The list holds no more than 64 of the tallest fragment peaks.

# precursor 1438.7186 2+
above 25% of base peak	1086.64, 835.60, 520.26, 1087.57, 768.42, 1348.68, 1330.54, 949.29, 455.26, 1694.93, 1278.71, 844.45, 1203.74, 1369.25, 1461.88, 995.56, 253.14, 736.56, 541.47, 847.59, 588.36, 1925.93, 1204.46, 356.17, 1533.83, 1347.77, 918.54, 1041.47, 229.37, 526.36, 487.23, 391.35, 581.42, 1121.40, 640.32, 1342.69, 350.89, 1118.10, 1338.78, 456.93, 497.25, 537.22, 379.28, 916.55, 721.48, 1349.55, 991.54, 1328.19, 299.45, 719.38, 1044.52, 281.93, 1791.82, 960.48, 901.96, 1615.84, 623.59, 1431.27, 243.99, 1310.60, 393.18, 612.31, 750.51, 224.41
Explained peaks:
1086.64  y12
1087.57  y12 isotope
1694.93  y17
847.59  y9
588.36  y6
1347.77  y14
918.54  y10
487.23  y5
393.18  b4-NH3
750.51  b7-NH3
Match: LAQPEEVANMVAYLC[Carbamidomethyl]TPAASATTGAALR
How sure: 0.90
Could also be: n/a
Mods: carbamidomethylation on C15
Theoretical neutral mass: 2875.4208 Da
Precursor mass error: +0.6 ppm
Share of listed intensity explained: 19%
Backbone bonds with an ion: 7 of 27
Measured neutral mass: 2875.423 Da
Residues whose order the peaks leave open: L1-V11, A12-L14, C15-T16, P17-A18, S20-T22, G24-R28

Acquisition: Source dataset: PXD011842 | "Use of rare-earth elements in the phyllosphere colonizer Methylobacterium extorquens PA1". The sample derives from Methylorubrum extorquens PA1. Recorded for this sample: strain: PA1; material: bacterial cells; setting: in planta (Arabidopsis thaliana phyllosphere). enzyme=trypsin. Instrument used: Orbitrap Fusion. Fragmentation used: HCD. Fragment masses are of low resolution, good to about 0.5 m/z.